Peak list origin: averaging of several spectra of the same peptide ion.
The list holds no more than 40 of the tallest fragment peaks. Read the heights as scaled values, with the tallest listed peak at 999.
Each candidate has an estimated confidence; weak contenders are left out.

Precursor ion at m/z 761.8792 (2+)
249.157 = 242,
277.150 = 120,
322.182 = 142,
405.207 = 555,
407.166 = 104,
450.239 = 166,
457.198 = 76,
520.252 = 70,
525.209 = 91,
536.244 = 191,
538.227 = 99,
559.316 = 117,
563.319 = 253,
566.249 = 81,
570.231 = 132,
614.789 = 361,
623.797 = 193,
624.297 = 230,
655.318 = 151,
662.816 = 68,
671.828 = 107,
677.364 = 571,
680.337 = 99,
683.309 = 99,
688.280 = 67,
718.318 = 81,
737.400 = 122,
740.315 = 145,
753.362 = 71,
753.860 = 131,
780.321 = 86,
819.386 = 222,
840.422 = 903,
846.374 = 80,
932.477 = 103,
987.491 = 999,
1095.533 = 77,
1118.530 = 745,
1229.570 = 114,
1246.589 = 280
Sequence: YLQMFYNLQFR (0.99)
Modified residues: none; Formula: C73H103N17O17S; Calculated monoisotopic mass: 1521.7439 Da; Backbone bonds with an ion: 9 of 10
Peaks accounted for: y7 987.49 | y6 840.42 | y8 1118.53 | y5 677.36 | b3 405.21 | y9 1246.59 | y4 563.32 | a2 249.16 | y9^2 13C 624.30 | y9^2 623.80 | b4 536.24 | y3 450.24 | a5 655.32 | y2 322.18 | int QMFY 570.23 | b2 277.15 | y9-17 1229.57 | y10-17^2 671.83 | int QMF 407.17 | b5 683.31 | y10^2 680.34 | b6 846.37 | precursor-17^2 753.36 | int LQMF 520.25

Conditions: The analysed material came from Zea mays. Fragment ions were generated by CID.